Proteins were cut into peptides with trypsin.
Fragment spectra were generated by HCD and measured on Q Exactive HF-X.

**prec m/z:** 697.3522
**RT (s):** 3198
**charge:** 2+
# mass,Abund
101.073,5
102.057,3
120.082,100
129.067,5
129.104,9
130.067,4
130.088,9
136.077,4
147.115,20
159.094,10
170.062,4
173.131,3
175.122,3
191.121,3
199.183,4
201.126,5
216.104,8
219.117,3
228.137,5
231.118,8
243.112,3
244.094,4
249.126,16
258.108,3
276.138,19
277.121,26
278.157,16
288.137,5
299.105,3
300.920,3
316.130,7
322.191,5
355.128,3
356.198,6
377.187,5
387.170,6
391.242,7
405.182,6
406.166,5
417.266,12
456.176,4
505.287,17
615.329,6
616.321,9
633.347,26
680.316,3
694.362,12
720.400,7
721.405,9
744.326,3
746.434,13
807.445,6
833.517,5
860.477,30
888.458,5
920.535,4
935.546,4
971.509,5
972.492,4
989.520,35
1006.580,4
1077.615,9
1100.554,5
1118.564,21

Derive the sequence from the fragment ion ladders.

From precursor m/z 697.3522 and charge 2+, the neutral mass comes to 1392.690 Da.

Series: y; read from: C-terminus; start: water plus a proton (19.018):
y1 147.115: +128.097 = K
y2 278.157: +131.042 = M
y3 391.242: +113.085 = L/I
y4 505.287: +114.045 = N
y5 633.347: +128.060 = Q
y6 746.434: +113.087 = L/I
y7 860.477: +114.043 = N
y8 989.520: +129.043 = E
y9 1118.564: +129.044 = E
Taking the last y ion from MH+ leaves 275.13 = a gap that could be F + Q, or K + M(+15.99)

b ladder, starting at 1.007 for a proton, read from the N-terminus:
b 129.067: +128.060 = a gap that could be Q, or A + G
b 276.138: +147.071 = F
b 405.182: +129.044 = E

Combined: [128.060]FEENLQNLMK. These steps give only the mass of each gap. Each L may be isoleucine.

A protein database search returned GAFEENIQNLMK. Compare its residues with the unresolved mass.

GA accounts for the 128.060 gap (calc. 128.059).
The peptide's calculated mass is 1392.671 Da.

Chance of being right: 99%
Ions assigned: 147.115 y1; 278.157 y2; 391.242 y3; 505.287 y4; 633.347 y5; 746.434 y6; 860.477 y7; 989.520 y8; 1118.564 y9; 129.067 b2; 276.138 b3; 405.182 b4; 129.104 y1-H2O; 130.088 y1-NH3; 616.321 y5-NH3; 971.509 y8-H2O; 972.492 y8-NH3; 1100.554 y9-H2O; 387.170 b4-H2O; 744.326 b7-NH3; 101.073 a2; 377.187 a4; 191.121 int AF-CO; 219.117 int AF; 228.137 int NI; 243.112 int QN; 244.094 int EN; 249.126 int FE-CO; 277.121 int FE; 356.198 int NIQ; 406.166 int FEE; 102.057 imm(E); 120.082 imm(F)